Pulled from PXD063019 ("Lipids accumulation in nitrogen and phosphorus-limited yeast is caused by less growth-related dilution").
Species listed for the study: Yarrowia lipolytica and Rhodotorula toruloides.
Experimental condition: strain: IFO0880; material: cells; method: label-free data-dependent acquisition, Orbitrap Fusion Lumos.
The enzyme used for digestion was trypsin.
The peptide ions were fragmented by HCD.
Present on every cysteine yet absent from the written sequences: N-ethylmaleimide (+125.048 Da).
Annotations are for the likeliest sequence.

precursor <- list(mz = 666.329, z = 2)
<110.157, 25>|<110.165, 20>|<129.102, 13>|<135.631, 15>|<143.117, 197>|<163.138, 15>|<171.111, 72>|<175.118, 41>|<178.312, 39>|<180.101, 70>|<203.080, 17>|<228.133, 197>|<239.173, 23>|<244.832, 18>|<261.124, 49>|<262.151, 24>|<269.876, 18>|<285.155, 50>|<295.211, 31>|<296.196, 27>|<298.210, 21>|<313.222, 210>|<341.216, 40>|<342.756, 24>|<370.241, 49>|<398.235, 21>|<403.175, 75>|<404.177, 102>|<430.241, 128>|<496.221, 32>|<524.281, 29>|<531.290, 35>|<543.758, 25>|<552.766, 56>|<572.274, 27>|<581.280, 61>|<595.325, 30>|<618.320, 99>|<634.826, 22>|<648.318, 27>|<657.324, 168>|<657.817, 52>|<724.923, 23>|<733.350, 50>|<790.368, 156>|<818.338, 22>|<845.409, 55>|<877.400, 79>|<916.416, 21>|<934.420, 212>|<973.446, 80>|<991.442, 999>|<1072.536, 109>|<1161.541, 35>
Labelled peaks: 143.117: a2; 171.111: b2; 175.118: y1; 228.133: b3; 262.151: y2; 285.155: internal GIGG; 313.222: a4; 341.216: b4; 370.241: a5; 398.235: b5; 430.241: y4; 496.221: y11^2; 524.281: b7-H2O; 531.290: y5; 543.758: y12-H2O^2; 552.766: y12^2; 572.274: y13-H2O^2; 581.280: y13^2; 618.320: y6; 657.324: p-H2O^2; 657.817: p-NH3^2; 733.350: y7; 790.368: y8; 877.400: y9; 916.416: y10-H2O; 934.420: y10; 973.446: y11-H2O; 991.442: y11; 1161.541: y13
Best candidate: GLGIGGSGDSTPASR (firm)
Molecular formula: C53H90N18O22; Explained intensity: 78%; Backbone bonds with an ion: 12 of 14; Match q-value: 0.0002; Protein match: BY PROTMAP: gi|647401296|emb|CDR47433.1| RHTO0S14e03642g1_1 [Rhodosporidium toruloides] (FGENESH: predicted gene_2.649, A0A0K3C7E0); Order not fixed by the main ion series: G1-L2, P12-A13